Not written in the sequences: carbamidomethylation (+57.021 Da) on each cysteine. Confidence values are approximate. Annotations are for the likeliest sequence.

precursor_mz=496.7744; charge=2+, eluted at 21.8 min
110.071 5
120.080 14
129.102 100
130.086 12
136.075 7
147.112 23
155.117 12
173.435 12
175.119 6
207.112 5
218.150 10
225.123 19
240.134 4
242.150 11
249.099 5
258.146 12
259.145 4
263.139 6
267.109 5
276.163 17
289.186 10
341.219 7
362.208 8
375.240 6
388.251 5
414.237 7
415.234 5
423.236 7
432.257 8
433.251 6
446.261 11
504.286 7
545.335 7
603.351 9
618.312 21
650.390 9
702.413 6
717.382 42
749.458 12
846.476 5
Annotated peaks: {"y1 +K": 147.112, "y4 +GIE": 446.261, "y6 +GD": 618.312, "y8²⁺ +KV": 423.236, "b3 +FKV": 375.240, "b4 +G": 432.257, "b7 +DGI": 717.382, "y1-H2O": 129.102, "y1-NH3": 130.086, "y2-H2O": 258.146, "y8-H2O²⁺": 414.237, "b2-NH3": 259.145, "b4-NH3": 415.234, "imm. F": 120.080}
Rank 1: FKVGDGIEK
Confidence: 99%
Other contenders: none in contention
PTMs: none
Molecular formula: C45H73N11O14
Theoretical neutral mass: 991.5338 Da
Intensity explained: 56%
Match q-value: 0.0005
From protein: Elongation factor Ts (tsf, Q8R600)
Residues: 274-282
Taxon: Fusobacterium nucleatum
Neutral mass: 991.534 Da
Order not shown by the fragments: K2-V3, G6-I7

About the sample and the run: The specimen is from Fusobacterium nucleatum subsp. nucleatum ATCC 23726. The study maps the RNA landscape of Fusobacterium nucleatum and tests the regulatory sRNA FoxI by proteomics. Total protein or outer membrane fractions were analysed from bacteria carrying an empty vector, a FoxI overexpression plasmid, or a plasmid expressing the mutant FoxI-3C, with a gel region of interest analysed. Digestion: trypsin. The peptide ions were fragmented by HCD; the mass spectrometer was Orbitrap Fusion.